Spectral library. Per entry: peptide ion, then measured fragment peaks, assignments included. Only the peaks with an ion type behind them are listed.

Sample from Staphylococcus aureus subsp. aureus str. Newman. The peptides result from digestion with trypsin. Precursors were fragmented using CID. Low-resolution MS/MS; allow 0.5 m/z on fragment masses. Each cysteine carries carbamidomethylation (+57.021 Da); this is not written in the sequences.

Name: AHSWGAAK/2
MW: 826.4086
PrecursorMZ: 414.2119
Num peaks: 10
209.07 179 b2
278.10 23 b3-H2O
296.16 21 b3
346.22 28 y4
378.67 181 y7++
405.16 999 p-H2O++
532.33 72 y5
601.40 22 y6-H2O
619.37 438 y6
681.45 42 b7
Match confidence: almost certain, 99%